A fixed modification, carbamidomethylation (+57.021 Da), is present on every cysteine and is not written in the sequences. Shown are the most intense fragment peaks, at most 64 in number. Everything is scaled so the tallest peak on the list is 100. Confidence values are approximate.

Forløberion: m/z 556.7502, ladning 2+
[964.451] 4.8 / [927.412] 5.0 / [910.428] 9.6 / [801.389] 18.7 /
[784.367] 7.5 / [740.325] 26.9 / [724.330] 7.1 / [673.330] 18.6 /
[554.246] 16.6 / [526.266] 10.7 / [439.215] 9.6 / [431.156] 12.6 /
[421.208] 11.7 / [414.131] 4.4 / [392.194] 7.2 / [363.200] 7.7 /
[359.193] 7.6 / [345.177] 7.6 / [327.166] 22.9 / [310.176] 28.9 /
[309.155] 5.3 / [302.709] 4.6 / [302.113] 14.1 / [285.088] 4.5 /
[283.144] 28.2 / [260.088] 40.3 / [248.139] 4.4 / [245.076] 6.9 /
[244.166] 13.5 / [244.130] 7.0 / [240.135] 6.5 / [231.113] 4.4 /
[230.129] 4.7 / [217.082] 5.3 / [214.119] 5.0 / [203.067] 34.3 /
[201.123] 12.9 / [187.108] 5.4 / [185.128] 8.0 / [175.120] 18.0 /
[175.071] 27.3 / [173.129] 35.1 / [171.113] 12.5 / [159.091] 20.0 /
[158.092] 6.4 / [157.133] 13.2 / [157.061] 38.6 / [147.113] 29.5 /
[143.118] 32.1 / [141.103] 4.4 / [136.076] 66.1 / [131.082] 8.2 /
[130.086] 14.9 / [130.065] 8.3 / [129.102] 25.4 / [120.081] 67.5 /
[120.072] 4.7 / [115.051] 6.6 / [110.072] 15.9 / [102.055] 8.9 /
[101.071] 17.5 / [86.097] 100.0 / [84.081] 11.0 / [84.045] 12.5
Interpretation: SN[Deamidated]GLWDEYK
Reliability: confident
Modified residues: deamidation on N2
Molecular formula: C50H69N11O18
Monoisotopic mass: 1111.4822 Da
Error: +3.3 ppm
Backbone bonds with an ion: 7 of 8
Neutral mass: 1111.486 Da
Order not shown by the fragments: S1-N2
Peaks accounted for: 84.05 = immonium E-H2O | 84.08 = immonium K-NH3 | 86.10 = immonium L/I | 102.06 = immonium E | 129.10 = y1-H2O | 130.09 = y1-NH3 | 136.08 = immonium Y | 143.12 = GL-CO internal | 147.11 = y1 | 159.09 = immonium W | 171.11 = GL internal | 175.07 = a2 | 203.07 = b2 | 217.08 = DE-CO internal | 245.08 = DE internal | 260.09 = b3 | 302.11 = WD internal | 310.18 = y2 | 421.21 = y3-H2O | 431.16 = WDE internal | 439.22 = y3 | 554.25 = y4 | 740.33 = y5 | 910.43 = y7

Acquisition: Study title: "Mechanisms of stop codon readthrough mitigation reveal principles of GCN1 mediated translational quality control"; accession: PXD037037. The study's record names Caenorhabditis elegans and Homo sapiens. The proteins were cleaved with trypsin. Instrument: Q Exactive HF, HCD.